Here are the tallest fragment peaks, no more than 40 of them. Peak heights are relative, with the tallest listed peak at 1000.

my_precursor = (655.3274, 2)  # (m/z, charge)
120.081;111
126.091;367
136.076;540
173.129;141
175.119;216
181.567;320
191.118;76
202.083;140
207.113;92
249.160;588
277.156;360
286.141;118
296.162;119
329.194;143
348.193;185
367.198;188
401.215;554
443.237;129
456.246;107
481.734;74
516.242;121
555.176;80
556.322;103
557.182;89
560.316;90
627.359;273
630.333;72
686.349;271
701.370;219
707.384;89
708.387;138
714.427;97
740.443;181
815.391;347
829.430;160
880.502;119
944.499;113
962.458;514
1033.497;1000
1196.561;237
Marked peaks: 175.12 y1 +R; 401.22 y3 +PE; 516.24 y4 +D; 686.35 y5 +K(+42.01); 815.39 y6 +E; 962.46 y7 +F; 481.73 y7++; 1033.50 y8 +A; 1196.56 y9 +Y; 277.16 b2 +IY; 348.19 b3 +A; 249.16 a2; 286.14 internal K(+42.01)D; 120.08 imm. F; 126.09 imm. K(ac)-NH3; 136.08 imm. Y
Best match: IYAFEK(+42.01)DPER
Estimated confidence: 0.99
Modifications: acetylation on K6; Molecular formula: C60H88N14O19; Monoisotopic mass: 1308.6350 Da; Explained intensity: 63%; From protein: 25S rRNA (cytosine(2278)-C(5))-methyltransferase (RCM1, P53972); Protein positions: 276-285; Protein's organism: Saccharomyces cerevisiae; Order taken from the database: P8-E9

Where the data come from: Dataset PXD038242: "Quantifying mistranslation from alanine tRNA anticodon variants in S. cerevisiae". The biological source of the sample is Saccharomyces cerevisiae. The sample: material: cells; medium: medium lacking leucine and uracil. The peptides come from proteins digested with trypsin. Fragmentation: HCD; instrument: Orbitrap Eclipse.